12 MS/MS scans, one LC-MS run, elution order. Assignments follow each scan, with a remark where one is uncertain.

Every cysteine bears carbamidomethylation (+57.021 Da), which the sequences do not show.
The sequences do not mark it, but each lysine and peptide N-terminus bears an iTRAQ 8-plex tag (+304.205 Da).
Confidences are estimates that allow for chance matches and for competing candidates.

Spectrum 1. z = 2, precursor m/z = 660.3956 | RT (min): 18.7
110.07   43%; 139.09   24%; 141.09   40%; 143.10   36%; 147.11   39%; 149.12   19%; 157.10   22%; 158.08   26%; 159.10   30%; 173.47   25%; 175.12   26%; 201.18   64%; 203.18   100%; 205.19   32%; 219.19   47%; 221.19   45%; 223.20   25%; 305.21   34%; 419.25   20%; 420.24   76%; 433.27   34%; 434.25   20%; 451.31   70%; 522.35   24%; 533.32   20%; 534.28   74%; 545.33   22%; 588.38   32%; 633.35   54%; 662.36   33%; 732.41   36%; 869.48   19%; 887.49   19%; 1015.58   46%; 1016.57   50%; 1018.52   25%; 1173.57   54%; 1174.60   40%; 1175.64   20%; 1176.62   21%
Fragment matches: no ion series assigned
Putative IDs: unidentified
Precursor neutral mass: 1318.777 Da

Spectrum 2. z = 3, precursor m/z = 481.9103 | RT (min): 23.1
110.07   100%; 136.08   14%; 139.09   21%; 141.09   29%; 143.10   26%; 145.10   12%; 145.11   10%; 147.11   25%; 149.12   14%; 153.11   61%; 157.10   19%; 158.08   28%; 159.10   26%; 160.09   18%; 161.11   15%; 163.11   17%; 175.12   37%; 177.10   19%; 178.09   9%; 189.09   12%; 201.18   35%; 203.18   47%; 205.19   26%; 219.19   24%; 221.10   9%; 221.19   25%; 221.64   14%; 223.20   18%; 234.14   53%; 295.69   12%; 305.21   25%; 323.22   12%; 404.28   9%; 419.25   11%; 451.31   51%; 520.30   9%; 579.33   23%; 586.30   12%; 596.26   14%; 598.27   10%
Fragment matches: no ion series assigned
Putative IDs: no peptide assigned
Precursor neutral mass: 1442.709 Da

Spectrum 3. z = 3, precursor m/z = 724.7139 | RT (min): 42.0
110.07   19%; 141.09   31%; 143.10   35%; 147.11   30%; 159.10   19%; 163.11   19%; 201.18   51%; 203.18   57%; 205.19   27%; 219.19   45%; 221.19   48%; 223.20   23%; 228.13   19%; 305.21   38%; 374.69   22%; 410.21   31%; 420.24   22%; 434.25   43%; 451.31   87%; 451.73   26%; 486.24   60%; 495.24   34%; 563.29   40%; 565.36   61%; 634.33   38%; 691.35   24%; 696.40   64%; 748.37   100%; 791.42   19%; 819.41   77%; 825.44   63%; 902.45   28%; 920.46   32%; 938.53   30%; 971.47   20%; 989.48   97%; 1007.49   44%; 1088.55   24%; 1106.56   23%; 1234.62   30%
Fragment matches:
- 451.31: y1
- 565.36: y2
- 696.40: y3
- 825.44: y4
- 938.53: y5
- 434.25: b1
- 563.29: b2
- 634.33: b3
- 691.35: b4
- 748.37: b5
- 819.41: b6
- 920.46: b7
- 1007.49: b8
- 1106.56: b9
- 1234.62: b10
- 902.45: b7-H2O
- 989.48: b8-H2O
- 1088.55: b9-H2O
- 791.42: a6
- 228.13: int. VQ
Putative IDs:
- EEAGGATSVQIEMNK (confidence 0.99)
Modified residues: only the fixed ones
Share of listed intensity explained: 59%
Bonds covered: 14 of 14
Precursor neutral mass: 2171.120 Da

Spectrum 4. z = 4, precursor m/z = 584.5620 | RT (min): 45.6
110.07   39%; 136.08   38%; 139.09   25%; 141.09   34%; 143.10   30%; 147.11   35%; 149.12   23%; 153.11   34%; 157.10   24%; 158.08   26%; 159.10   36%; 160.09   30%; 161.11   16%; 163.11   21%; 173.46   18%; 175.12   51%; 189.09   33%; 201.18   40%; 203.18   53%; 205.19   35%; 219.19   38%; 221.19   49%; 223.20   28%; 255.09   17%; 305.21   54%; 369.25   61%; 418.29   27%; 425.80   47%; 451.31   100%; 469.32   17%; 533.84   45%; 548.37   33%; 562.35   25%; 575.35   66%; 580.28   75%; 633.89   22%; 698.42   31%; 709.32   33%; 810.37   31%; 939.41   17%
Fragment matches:
- 175.12: y1
- 580.28: y5
- 709.32: y6
- 810.37: y7
- 939.41: y8
- 369.25: b1²⁺
- 425.80: b2²⁺
- 469.32: b3²⁺
- 533.84: b4²⁺
- 633.89: b6²⁺
- 698.42: b7²⁺
- 575.35: b5-H2O²⁺
Putative IDs:
- KLSETVEETEGNSFR at M+1 (confidence 0.99)
Modified residues: only the fixed ones
Share of listed intensity explained: 34%
Bonds covered: 10 of 14
Precursor neutral mass: 2334.219 Da (M+1 peak)

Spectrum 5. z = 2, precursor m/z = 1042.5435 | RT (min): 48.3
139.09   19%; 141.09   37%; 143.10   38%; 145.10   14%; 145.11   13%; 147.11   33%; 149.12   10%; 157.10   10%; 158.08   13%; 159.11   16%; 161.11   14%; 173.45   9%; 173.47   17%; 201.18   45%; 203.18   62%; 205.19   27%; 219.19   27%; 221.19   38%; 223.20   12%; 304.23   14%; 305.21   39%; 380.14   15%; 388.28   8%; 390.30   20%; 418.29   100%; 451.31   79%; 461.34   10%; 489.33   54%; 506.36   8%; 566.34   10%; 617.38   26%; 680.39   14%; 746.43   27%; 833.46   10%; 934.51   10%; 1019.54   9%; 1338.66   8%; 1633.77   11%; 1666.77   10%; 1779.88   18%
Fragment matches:
- 451.31: y1
- 566.34: y2
- 680.39: y3
- 1019.54: y6
- 1338.66: y9
- 1666.77: y12
- 418.29: b1
- 489.33: b2
- 617.38: b3
- 746.43: b4
- 833.46: b5
- 934.51: b6
- 1633.77: b12
- 390.30: a1
- 461.34: a2
Putative IDs:
- LAQESTMD(-18.01)IENDK (confidence 0.55)
- LAQESTMDIE(-18.01)NDK (confidence 0.30)
Same sequence; the site is what is uncertain.
Precursor neutral mass: 2083.072 Da

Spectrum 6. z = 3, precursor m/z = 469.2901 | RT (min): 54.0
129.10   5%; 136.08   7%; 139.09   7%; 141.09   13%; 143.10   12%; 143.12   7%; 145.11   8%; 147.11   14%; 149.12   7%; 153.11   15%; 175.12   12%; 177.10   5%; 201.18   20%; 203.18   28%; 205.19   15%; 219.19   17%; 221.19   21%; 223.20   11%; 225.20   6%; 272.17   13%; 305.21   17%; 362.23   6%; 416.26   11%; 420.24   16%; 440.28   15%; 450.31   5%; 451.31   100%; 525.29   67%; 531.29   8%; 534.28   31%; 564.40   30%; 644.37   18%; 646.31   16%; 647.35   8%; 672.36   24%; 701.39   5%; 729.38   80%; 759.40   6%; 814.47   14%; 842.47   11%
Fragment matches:
- 451.31: y1
- 564.40: y2
- 525.29: b2
- 672.36: b3
- 729.38: b4
- 842.47: b5
- 440.28: a1
- 644.37: a3
- 701.39: a4
- 814.47: a5
- 136.08: imm. Y
Putative IDs:
- YGFGLIK (confidence 0.98)
Modified residues: only the fixed ones
Share of listed intensity explained: 51%
Bonds covered: 5 of 6
Precursor neutral mass: 1404.848 Da

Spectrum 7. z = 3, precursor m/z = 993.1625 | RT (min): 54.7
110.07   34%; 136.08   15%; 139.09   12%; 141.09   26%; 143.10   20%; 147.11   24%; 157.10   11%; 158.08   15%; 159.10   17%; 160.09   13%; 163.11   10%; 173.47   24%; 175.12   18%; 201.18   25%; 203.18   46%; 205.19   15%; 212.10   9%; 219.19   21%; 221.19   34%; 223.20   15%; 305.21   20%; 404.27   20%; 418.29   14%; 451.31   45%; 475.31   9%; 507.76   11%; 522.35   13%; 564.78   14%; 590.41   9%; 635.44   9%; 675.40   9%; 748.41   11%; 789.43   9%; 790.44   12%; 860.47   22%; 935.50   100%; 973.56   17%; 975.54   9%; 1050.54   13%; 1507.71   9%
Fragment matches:
- 451.31: y1
- 522.35: y2
- 635.44: y3
- 404.27: b1
- 475.31: b2
- 675.40: b4
- 789.43: b5
- 860.47: b6
- 973.56: b7
- 1507.71: b12-NH3
- 136.08: imm. Y
- 305.21: whole tag
Putative IDs:
- VAAENAIGQ(+0.98)SDYCEVEDSVLAK (confidence 0.50)
- VAAENAIGQSDYCEVEDSVLAK at M+1 (confidence 0.40)
Deamidation and a 13C precursor both add about 1 Da.
Precursor neutral mass: 2976.466 Da

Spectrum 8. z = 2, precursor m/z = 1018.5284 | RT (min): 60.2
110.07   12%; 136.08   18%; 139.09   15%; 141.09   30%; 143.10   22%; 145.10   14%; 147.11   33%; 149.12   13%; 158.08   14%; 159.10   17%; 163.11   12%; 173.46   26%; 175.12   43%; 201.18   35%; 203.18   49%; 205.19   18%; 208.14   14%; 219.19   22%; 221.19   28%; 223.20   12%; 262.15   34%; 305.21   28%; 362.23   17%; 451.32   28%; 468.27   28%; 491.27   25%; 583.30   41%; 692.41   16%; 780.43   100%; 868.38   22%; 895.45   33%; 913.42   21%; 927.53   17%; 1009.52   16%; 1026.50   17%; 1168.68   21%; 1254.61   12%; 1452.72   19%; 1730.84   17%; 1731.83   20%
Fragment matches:
- 175.12: y1
- 262.15: y2
- 780.43: y6
- 895.45: y7
- 468.27: b1
- 583.30: b2
- 913.42: b6
- 1026.50: b7
- 1254.61: b9
- 136.08: imm. Y
Putative IDs:
- YDGGSEIIN(+0.98)YILESR at M+2 (confidence 0.90)
Modified residues: deamidation on N9
Share of listed intensity explained: 35%
Bonds covered: 8 of 14
Precursor neutral mass: 2035.042 Da (M+2 peak)

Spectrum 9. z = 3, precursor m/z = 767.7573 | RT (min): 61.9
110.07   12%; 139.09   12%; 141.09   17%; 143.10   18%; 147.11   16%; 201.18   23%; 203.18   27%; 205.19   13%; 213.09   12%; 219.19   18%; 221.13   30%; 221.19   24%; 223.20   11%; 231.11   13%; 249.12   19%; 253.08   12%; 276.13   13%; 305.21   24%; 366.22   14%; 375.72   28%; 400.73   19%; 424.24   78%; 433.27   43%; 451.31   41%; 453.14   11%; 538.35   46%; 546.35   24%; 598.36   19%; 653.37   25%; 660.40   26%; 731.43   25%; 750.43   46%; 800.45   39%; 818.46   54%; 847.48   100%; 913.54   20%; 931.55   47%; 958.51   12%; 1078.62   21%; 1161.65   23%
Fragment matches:
- 451.31: y1
- 538.35: y2
- 653.37: y3
- 750.43: y4
- 375.72: y4²⁺
- 847.48: y5
- 424.24: y5²⁺
- 433.27: b1
- 546.35: b2
- 660.40: b3
- 731.43: b4
- 818.46: b5
- 931.55: b6
- 1078.62: b7
- 958.51: y6-NH3
- 800.45: b5-H2O
- 913.54: b6-H2O
- 1161.65: b8-H2O
- 213.09: int. PD
- 221.13: int. FT-CO
- 231.11: int. FT-H2O
- 249.12: int. FT
- 276.13: int. FQ
Putative IDs:
- QLNASLFTFQPPDSK (confidence 0.99)
Modified residues: only the fixed ones
Share of listed intensity explained: 73%
Bonds covered: 12 of 14
Precursor neutral mass: 2300.250 Da

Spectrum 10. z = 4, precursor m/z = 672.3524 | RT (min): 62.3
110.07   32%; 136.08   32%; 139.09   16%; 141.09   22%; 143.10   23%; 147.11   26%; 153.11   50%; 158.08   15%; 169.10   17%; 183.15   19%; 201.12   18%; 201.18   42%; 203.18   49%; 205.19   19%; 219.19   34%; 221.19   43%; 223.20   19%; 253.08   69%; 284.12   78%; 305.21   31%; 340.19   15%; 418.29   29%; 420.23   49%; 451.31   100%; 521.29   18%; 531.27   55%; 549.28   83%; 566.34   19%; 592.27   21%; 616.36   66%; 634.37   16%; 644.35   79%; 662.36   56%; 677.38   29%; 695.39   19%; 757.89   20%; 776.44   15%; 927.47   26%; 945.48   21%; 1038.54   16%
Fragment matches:
- 451.31: y1
- 566.34: y2
- 695.39: y3
- 1038.54: y6
- 757.89: y10²⁺
- 420.23: b1
- 549.28: b2
- 662.36: b3
- 945.48: b6
- 677.38: y3-H2O
- 776.44: y4-H2O
- 531.27: b2-H2O
- 644.35: b3-H2O
- 927.47: b6-H2O
- 521.29: a2
- 634.37: a3
- 169.10: int. PA
- 284.12: int. PAD
- 110.07: imm. H
Putative IDs:
- DELPADLNPLEHD(-18.01)FVEDK (confidence 0.20)
- DELPADLNPLEHDFVE(-18.01)DK (confidence 0.15)
Same sequence; the site is what is uncertain.
Precursor neutral mass: 2685.380 Da

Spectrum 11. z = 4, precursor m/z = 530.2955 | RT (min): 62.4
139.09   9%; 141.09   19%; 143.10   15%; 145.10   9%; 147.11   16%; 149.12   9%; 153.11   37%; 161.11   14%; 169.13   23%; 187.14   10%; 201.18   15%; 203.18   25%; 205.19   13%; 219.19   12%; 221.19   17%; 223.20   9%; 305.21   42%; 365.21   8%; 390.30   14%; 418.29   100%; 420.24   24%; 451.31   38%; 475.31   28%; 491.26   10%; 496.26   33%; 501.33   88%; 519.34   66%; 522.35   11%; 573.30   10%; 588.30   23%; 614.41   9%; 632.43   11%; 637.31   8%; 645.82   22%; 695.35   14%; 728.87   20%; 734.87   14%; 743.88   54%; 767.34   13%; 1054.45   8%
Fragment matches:
- 451.31: y1
- 522.35: y2
- 645.82: y9²⁺
- 695.35: y10²⁺
- 743.88: y11²⁺
- 418.29: b1
- 519.34: b2
- 632.43: b3
- 637.31: y9-NH3²⁺
- 734.87: y11-H2O²⁺
- 501.33: b2-H2O
- 614.41: b3-H2O
- 390.30: a1
Putative IDs:
- ITIPVDMVSINAAK with a calcium ion in place of two protons (+37.947 Da); the site is not settled (confidence 0.90)
Precursor neutral mass: 2117.153 Da

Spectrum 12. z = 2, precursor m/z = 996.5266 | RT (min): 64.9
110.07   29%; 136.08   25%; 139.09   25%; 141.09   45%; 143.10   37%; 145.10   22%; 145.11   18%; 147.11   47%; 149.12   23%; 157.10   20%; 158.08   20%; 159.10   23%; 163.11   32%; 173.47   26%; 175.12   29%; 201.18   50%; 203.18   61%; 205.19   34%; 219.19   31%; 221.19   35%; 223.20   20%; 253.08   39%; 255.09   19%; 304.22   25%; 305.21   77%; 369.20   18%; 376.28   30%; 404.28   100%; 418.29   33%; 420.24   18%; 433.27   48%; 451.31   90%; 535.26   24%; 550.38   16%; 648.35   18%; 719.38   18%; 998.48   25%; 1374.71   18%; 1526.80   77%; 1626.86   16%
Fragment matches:
- 175.12: y1
- 433.27: b1
Putative IDs:
- QWSETVQPIMEALR (confidence 0.40)
Precursor neutral mass: 1991.039 Da

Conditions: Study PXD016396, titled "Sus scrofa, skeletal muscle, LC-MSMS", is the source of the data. The sample under study is from Sus scrofa domesticus. Sample conditions: run type: fraction series; strain: Duroc x Landrace x Large White crossbred; material: longissimus dorsi skeletal muscle; multiplexed diets: control (1.31% lysine), lysine deficiency (0.83% lysine), lysine rescue, pooled reference; fraction: 8. The proteins were cleaved with trypsin. MS2 spectra: HCD, acquired on Orbitrap Fusion.